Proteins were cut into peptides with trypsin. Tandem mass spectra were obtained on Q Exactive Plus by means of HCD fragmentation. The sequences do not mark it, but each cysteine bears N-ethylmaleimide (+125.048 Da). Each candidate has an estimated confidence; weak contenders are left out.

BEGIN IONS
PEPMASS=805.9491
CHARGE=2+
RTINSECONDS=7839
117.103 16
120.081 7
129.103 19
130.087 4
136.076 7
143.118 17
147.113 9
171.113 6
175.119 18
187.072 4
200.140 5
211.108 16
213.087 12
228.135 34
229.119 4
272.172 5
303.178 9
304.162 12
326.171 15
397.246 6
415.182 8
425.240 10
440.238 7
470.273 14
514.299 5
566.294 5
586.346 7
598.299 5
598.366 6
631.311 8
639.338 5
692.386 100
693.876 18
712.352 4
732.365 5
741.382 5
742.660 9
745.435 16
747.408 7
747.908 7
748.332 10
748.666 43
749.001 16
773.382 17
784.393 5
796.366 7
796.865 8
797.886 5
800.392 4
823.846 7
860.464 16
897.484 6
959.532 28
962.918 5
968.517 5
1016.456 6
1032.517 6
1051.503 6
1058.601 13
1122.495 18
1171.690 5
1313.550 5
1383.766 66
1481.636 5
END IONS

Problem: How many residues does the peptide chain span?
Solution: A total of 14 residues.

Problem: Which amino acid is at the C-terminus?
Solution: Arginine, symbol R.

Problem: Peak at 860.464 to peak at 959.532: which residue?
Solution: Taking the difference yields 99.068, in agreement with valine (V), residue mass 99.068.

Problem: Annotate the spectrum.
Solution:
120.081 imm F
175.119 y1
200.140 a2
211.108 b2-NH3
213.087 int(PD)
228.135 b2
229.119 int(DL)
272.172 y2
326.171 int(PDL)
425.240 int(PDLV)
470.273 y4
586.346 y10^2
598.366 y5
639.338 int(PDLVVD)
692.386 y12^2
745.435 y6
747.408 y13-H2O^2
747.908 y13-NH3^2
860.464 y7
959.532 y8
1058.601 y9
1171.690 y10
1383.766 y12

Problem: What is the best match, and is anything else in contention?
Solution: VQPDLVVDFKPTPR
Assignment confidence: 0.99

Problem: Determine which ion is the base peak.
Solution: Assignment for m/z 692.386: y12^2, i.e. the last 12 residues (PDLVVDFKPTPR), charge 2+.

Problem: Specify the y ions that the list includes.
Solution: y1, y2, y4, y5, y6, y7, y8, y9, y10 and y12.